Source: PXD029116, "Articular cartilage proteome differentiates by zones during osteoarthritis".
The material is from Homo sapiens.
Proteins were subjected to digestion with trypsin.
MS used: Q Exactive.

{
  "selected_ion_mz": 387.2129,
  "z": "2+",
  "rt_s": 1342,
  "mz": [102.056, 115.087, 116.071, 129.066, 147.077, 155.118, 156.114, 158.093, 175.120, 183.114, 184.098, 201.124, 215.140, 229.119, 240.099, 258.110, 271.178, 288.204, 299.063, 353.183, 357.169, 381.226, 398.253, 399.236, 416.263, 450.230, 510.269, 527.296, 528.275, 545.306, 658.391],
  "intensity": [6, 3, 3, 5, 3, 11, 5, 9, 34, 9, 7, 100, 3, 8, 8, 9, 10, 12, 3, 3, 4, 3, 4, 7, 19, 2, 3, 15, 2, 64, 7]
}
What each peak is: 175.120 [y1] | 545.306 [y5] | 658.391 [y6] | 229.119 [b2] | 158.093 [y1-NH3] | 527.296 [y5-H2O] | 528.275 [y5-NH3] | 201.124 [a2]
Candidate: DLVPSSR
Confidence in the match: weak
Lower-ranked matches: LDADLAR (very weak)
Different peptides fit this precursor.
Precursor neutral mass: 772.411 Da